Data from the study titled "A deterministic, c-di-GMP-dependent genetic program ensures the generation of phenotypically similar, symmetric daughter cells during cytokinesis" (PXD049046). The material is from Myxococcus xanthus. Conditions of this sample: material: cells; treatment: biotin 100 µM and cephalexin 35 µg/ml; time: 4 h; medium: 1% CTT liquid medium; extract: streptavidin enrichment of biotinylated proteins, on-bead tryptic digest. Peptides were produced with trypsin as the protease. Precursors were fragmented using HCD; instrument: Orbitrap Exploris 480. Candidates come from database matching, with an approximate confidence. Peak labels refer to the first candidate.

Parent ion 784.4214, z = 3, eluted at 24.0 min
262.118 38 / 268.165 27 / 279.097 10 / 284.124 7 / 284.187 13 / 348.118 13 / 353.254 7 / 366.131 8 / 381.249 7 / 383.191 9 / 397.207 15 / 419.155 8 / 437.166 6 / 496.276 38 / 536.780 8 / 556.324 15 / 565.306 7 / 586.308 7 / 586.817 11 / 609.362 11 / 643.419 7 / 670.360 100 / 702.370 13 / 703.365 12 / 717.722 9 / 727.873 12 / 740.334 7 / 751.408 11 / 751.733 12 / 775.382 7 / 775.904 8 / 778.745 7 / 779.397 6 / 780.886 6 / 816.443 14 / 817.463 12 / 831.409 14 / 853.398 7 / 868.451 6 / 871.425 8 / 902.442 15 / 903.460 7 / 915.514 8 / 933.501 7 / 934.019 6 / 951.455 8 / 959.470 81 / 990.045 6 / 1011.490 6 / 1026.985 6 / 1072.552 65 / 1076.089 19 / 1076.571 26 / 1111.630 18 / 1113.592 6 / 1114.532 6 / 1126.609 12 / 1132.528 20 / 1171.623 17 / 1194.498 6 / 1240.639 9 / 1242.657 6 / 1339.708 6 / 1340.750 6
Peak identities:
m/z 556.324: y11(2+)
m/z 703.365: y7
m/z 717.722: y21(3+)
m/z 778.745: prec-17(3+)
m/z 816.443: y8
m/z 817.463: y16(2+)
m/z 915.514: y9
m/z 933.501: y18(2+)
m/z 990.045: y19(2+)
m/z 1011.490: b10
m/z 1076.089: y21(2+)
m/z 1111.630: y11
m/z 1126.609: y22(2+)
m/z 1240.639: b12
Plausible peptides:
1. VTGDLTMHGVTKPVVLDVTGPSK (90%)
Mods: none
Molecular formula: C103H175N27O33S
Theoretical neutral mass: 2350.2566 Da
Cleavages seen: 10 of 22
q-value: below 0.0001
Residues the ladder does not order: G3-D4, T6-M7, H8-V10, T11-K12, P13-V14, D17-K23